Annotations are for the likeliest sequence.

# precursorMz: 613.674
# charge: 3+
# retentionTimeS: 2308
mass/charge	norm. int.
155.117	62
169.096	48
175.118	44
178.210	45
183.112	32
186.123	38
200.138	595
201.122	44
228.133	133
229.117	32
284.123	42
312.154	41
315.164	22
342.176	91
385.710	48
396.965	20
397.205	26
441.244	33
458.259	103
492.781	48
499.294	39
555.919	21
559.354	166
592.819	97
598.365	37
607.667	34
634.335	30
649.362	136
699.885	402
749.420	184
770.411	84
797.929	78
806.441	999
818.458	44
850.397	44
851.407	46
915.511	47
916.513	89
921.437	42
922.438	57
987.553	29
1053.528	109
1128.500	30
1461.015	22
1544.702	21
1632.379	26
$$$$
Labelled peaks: 175.118 = y1; 183.112 = VT-H2O internal; 200.138 = a2; 201.122 = VT internal; 228.133 = b2; 315.164 = NVT internal; 342.176 = b3; 441.244 = b4; 492.781 = y9²⁺; 559.354 = y5; 592.819 = y11²⁺; 607.667 = p-H2O³⁺; 649.362 = y12²⁺; 699.885 = y13²⁺; 749.420 = y14²⁺; 797.929 = y15-NH3²⁺; 806.441 = y15²⁺
Best hit: (cam)-GINVTLAERGPDGTLIR
Estimated probability: 0.55
Precursor neutral mass: 1838.000 Da

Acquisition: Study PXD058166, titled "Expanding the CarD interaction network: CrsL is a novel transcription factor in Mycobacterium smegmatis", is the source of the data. Biological source: Mycolicibacterium smegmatis. Recorded for this sample: material: cells; genotype: CarD-FLAG; treatment: anhydrotetracycline induction; dose: 1 ng/mL anhydrotetracycline; time: stationary phase (24 h); medium: Middlebrook 7H9 with 0.2% glycerol and 0.05% Tween 80; extract: anti-FLAG immunoprecipitation eluate. Proteins were subjected to digestion with trypsin. These are HCD spectra acquired on Orbitrap Fusion Lumos.